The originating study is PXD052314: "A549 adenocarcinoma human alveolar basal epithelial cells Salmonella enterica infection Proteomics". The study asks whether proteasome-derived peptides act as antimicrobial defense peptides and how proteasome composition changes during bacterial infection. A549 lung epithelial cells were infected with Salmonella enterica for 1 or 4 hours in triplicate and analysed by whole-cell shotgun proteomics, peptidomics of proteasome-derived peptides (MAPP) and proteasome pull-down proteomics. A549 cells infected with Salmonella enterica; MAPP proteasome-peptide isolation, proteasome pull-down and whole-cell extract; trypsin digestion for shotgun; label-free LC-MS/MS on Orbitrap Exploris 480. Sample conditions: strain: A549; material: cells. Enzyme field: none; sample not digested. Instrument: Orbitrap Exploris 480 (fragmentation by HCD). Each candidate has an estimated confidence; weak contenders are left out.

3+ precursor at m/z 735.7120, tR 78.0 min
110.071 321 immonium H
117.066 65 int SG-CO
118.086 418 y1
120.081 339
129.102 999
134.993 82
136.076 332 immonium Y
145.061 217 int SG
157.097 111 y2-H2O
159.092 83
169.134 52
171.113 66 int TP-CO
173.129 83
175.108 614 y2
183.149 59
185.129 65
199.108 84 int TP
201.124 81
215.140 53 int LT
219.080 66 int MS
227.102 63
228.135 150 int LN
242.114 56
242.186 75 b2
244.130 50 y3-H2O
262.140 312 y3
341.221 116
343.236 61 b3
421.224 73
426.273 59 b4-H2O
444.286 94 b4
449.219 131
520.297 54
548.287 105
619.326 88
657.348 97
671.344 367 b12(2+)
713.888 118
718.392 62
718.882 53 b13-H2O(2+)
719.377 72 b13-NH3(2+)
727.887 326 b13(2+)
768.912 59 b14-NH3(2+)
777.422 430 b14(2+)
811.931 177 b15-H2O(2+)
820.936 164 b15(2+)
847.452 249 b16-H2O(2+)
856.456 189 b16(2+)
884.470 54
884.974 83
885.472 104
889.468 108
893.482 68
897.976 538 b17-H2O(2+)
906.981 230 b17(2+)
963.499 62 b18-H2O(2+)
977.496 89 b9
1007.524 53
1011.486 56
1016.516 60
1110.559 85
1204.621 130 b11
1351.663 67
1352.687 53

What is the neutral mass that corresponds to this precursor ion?
2204.114 Da, from (m/z − 1.00728) × 3.

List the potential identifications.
{"KLTTPTYGDLNHLVSATMSGV": "99%"}

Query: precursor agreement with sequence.
With a calculated m/z of 735.7122, the error comes to -0.2 ppm.

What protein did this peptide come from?
Tubulin beta-4A chain (TUBB4A, P04350, Homo sapiens), residues 216 to 236; the same sequence is also encoded elsewhere (other genes: 5).